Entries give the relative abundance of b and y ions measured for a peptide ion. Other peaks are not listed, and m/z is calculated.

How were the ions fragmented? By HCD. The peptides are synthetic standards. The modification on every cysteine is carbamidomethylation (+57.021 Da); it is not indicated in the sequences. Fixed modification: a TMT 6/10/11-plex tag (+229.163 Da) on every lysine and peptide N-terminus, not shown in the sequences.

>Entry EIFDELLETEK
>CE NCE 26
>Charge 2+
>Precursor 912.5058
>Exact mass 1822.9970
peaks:
* 359.213 , 3999 <b1>
* 376.276 , 5298 <y1>
* 472.297 , 4600 <b2>
* 505.318 , 1899 <y2>
* 606.366 , 4900 <y3>
* 619.365 , 2400 <b3>
* 733.403 , 400 <y10^2>
* 734.392 , 10000 <b4>
* 735.409 , 5298 <y4>
* 848.493 , 3899 <y5>
* 863.435 , 3000 <b5>
* 961.577 , 2500 <y6>
* 976.519 , 3601 <b6>
* 1089.603 , 3899 <b7>
* 1090.619 , 8999 <y7>
* 1205.646 , 2200 <y8>
* 1218.646 , 3501 <b8>
* 1319.693 , 1000 <b9>
* 1352.715 , 3501 <y9>
* 1448.736 , 2000 <b10>
* 1465.799 , 2700 <y10>
//

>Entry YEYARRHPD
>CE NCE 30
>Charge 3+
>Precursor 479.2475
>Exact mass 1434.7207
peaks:
* 231.098 , 10000 <y2>
* 368.156 , 1666 <y3>
* 456.742 , 1310 <b5^2>
* 457.733 , 8452 <y7^2>
* 522.276 , 6431 <b2>
* 534.793 , 5835 <b6^2>
* 603.323 , 1190 <b7^2>
* 685.339 , 952 <b3>
//

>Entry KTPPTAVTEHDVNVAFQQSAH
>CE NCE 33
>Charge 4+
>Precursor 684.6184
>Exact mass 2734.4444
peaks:
* 156.077 , 9399 <y1>
* 227.114 , 900 <y2>
* 294.218 , 300 <b1^2>
* 314.146 , 600 <y3>
* 344.742 , 1000 <b2^2>
* 442.204 , 400 <y4>
* 492.318 , 500 <b5^2>
* 507.633 , 1400 <b10^3>
* 527.837 , 1500 <b6^2>
* 545.975 , 10000 <b11^3>
* 570.263 , 300 <y5>
* 577.371 , 1801 <b7^2>
* 578.998 , 2200 <b12^3>
* 587.428 , 400 <b1>
* 617.012 , 5498 <b13^3>
* 627.895 , 1700 <b8^2>
* 650.035 , 2100 <b14^3>
* 673.714 , 1400 <b15^3>
* 676.821 , 300 <y12^2>
* 688.476 , 300 <b2>
* 692.416 , 2700 <b9^2>
* 717.331 , 1100 <y6>
* 722.737 , 300 <b16^3>
* 760.945 , 300 <b10^2>
* 788.369 , 1500 <y7>
* 818.459 , 900 <b11^2>
* 867.993 , 400 <b12^2>
* 887.437 , 500 <y8>
* 925.015 , 400 <b13^2>
* 974.549 , 500 <b14^2>
* 1001.480 , 900 <y9>
* 1010.067 , 400 <b15^2>
* 1100.548 , 400 <y10>
* 1215.575 , 400 <y11>
//

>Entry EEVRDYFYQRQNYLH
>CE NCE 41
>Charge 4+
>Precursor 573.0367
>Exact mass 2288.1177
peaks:
* 156.077 , 10000 <y1>
* 269.161 , 500 <y2>
* 359.213 , 1400 <b1>
* 372.216 , 400 <b4^2>
* 429.730 , 2500 <b5^2>
* 488.255 , 2500 <b2>
* 511.261 , 900 <b6^2>
* 539.274 , 800 <b10^3>
* 581.960 , 400 <b11^3>
* 584.795 , 1500 <b7^2>
* 587.324 , 700 <b3>
* 619.974 , 1899 <b12^3>
* 666.327 , 900 <b8^2>
* 674.326 , 600 <y5>
* 730.356 , 900 <b9^2>
* 808.407 , 400 <b10^2>
* 851.908 , 300 <y12^2>
* 929.458 , 300 <b12^2>
* 1431.680 , 100 <y10>
//

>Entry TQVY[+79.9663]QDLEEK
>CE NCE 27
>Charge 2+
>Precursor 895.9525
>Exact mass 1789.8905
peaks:
* 331.218 , 6401 <b1>
* 376.276 , 8599 <y1>
* 459.276 , 5400 <b2>
* 505.318 , 5898 <y2>
* 558.345 , 4099 <b3>
* 634.361 , 2300 <y3>
* 747.445 , 10000 <y4>
* 801.375 , 1700 <b4>
* 862.472 , 2300 <y5>
* 929.433 , 1200 <b5>
* 990.531 , 1300 <y6>
* 1044.460 , 6299 <b6>
* 1157.544 , 1100 <b7>
* 1233.560 , 1801 <y7>
* 1286.587 , 1899 <b8>
* 1332.629 , 1801 <y8>
* 1415.629 , 1899 <b9>
//

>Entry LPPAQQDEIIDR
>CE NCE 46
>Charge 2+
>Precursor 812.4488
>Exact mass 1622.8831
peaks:
* 175.119 , 10000 <y1>
* 290.146 , 1000 <y2>
* 343.254 , 4700 <b1>
* 403.230 , 1000 <y3>
* 440.307 , 700 <b2>
* 516.314 , 1899 <y4>
* 608.397 , 900 <b4>
* 645.357 , 3301 <y5>
* 736.456 , 300 <b5>
* 760.384 , 800 <y6>
* 888.442 , 500 <y7>
* 1016.501 , 300 <y8>
* 1087.538 , 900 <y9>
* 1184.591 , 700 <y10>
* 1281.643 , 500 <y11>
//

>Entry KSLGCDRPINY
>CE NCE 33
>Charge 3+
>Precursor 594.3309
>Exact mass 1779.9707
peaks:
* 182.081 , 2100 <y1>
* 294.218 , 2500 <b1^2>
* 296.124 , 2000 <y2>
* 337.734 , 2400 <b2^2>
* 394.276 , 3501 <b3^2>
* 422.786 , 1801 <b4^2>
* 502.802 , 2200 <b5^2>
* 506.261 , 1700 <y4>
* 560.315 , 10000 <b6^2>
* 587.428 , 300 <b1>
* 638.366 , 1801 <b7^2>
* 662.362 , 3999 <y5>
* 743.434 , 500 <b9^2>
* 800.456 , 700 <b10^2>
* 937.420 , 300 <y7>
* 994.441 , 1899 <y8>
* 1107.525 , 500 <y9>
* 1194.557 , 1000 <y10>
//

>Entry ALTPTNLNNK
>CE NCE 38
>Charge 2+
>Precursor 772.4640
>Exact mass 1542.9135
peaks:
* 301.207 , 10000 <b1>
* 376.276 , 3601 <y1>
* 414.291 , 9302 <b2>
* 490.319 , 2700 <y2>
* 515.339 , 8101 <b3>
* 604.362 , 3401 <y3>
* 713.440 , 500 <b5>
* 717.446 , 1300 <y4>
* 827.482 , 1600 <b6>
* 831.489 , 1200 <y5>
* 932.536 , 800 <y6>
* 940.567 , 600 <b7>
* 1029.589 , 5200 <y7>
* 1054.609 , 400 <b8>
* 1130.637 , 1200 <y8>
* 1168.652 , 200 <b9>
* 1243.721 , 800 <y9>
//

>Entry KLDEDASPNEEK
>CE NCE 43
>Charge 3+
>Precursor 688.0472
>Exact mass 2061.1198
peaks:
* 294.218 , 700 <b1^2>
* 350.760 , 300 <b2^2>
* 376.276 , 3799 <y1>
* 408.273 , 5298 <b3^2>
* 423.232 , 300 <y5^2>
* 472.794 , 900 <b4^2>
* 505.318 , 2200 <y2>
* 530.308 , 10000 <b5^2>
* 565.827 , 1200 <b6^2>
* 587.428 , 1000 <b1>
* 609.343 , 1000 <b7^2>
* 634.361 , 1400 <y3>
* 700.512 , 200 <b2>
* 714.890 , 100 <b9^2>
* 748.404 , 1600 <y4>
* 815.539 , 900 <b3>
* 845.457 , 1700 <y5>
* 932.489 , 400 <y6>
* 944.582 , 200 <b4>
* 1003.526 , 300 <y7>
* 1059.609 , 1200 <b5>
* 1130.646 , 300 <b6>
* 1217.678 , 200 <b7>
//

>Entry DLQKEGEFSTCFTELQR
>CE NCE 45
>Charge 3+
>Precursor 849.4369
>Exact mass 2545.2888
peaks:
* 175.119 , 6001 <y1>
* 303.178 , 1000 <y2>
* 345.197 , 10000 <b1>
* 416.262 , 2200 <y3>
* 458.281 , 2500 <b2>
* 472.302 , 800 <b4^2>
* 536.824 , 1000 <b5^2>
* 545.304 , 500 <y4>
* 565.335 , 800 <b6^2>
* 586.340 , 2200 <b3>
* 629.856 , 2400 <b7^2>
* 646.352 , 500 <y5>
* 703.390 , 700 <b8^2>
* 746.906 , 600 <b9^2>
* 793.420 , 400 <y6>
* 797.430 , 200 <b10^2>
* 877.445 , 200 <b11^2>
* 953.451 , 300 <y7>
* 1054.499 , 300 <y8>
* 1141.531 , 300 <y9>
* 1258.704 , 100 <b7>
* 1288.599 , 300 <y10>
* 1474.663 , 200 <y12>
* 1603.706 , 100 <y13>
//

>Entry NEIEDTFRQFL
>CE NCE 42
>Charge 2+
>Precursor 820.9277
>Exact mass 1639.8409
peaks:
* 132.102 , 1200 <y1>
* 279.170 , 700 <y2>
* 344.213 , 5098 <b1>
* 406.227 , 300 <y6^2>
* 473.256 , 10000 <b2>
* 563.330 , 900 <y4>
* 586.340 , 4600 <b3>
* 617.817 , 1700 <b8^2>
* 681.846 , 500 <b9^2>
* 710.398 , 1000 <y5>
* 715.382 , 3501 <b4>
* 811.446 , 7998 <y6>
* 830.409 , 9800 <b5>
* 926.473 , 1400 <y7>
* 931.457 , 2700 <b6>
* 1055.516 , 1400 <y8>
* 1078.525 , 1200 <b7>
* 1168.600 , 1000 <y9>
* 1297.642 , 600 <y10>
//

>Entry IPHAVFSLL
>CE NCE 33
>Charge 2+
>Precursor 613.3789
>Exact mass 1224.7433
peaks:
* 245.186 , 700 <y2>
* 324.705 , 10000 <b4^2>
* 332.218 , 100 <y3>
* 343.254 , 1200 <b1>
* 374.239 , 7700 <b5^2>
* 440.307 , 200 <b2>
* 447.774 , 2900 <b6^2>
* 479.286 , 200 <y4>
* 491.290 , 2700 <b7^2>
* 547.832 , 300 <b8^2>
* 577.366 , 900 <b3>
* 648.403 , 1100 <b4>
* 747.471 , 900 <b5>
* 894.540 , 200 <b6>
* 981.572 , 100 <b7>
//

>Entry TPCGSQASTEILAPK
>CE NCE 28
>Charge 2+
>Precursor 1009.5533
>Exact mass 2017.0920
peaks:
* 331.218 , 3201 <b1>
* 376.276 , 500 <y1>
* 473.328 , 10000 <y2>
* 544.366 , 2800 <y3>
* 588.301 , 200 <b3>
* 645.323 , 200 <b4>
* 657.450 , 1200 <y4>
* 732.355 , 300 <b5>
* 770.534 , 700 <y5>
* 844.448 , 2900 <y14^2>
* 860.413 , 500 <b6>
* 899.576 , 300 <y6>
* 931.451 , 600 <b7>
* 1018.482 , 400 <b8>
* 1087.656 , 300 <y8>
* 1119.530 , 200 <b9>
* 1158.693 , 300 <y9>
* 1248.573 , 600 <b10>
* 1286.752 , 100 <y10>
* 1361.657 , 600 <b11>
* 1474.741 , 800 <b12>
* 1545.778 , 1300 <b13>
* 1687.889 , 400 <y14>
//

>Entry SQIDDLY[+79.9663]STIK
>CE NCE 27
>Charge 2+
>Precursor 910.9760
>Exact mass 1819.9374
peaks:
* 317.202 , 1700 <b1>
* 376.276 , 10000 <y1>
* 445.261 , 2400 <b2>
* 489.360 , 1801 <y2>
* 558.345 , 3000 <b3>
* 590.407 , 800 <y3>
* 673.372 , 7998 <b4>
* 677.440 , 1400 <y4>
* 788.399 , 7002 <b5>
* 901.483 , 3701 <b6>
* 920.469 , 1500 <y5>
* 1033.553 , 4399 <y6>
* 1144.512 , 1000 <b7>
* 1148.580 , 4299 <y7>
* 1263.607 , 2100 <y8>
* 1332.592 , 500 <b9>
* 1376.691 , 1000 <y9>
* 1445.676 , 1600 <b10>
//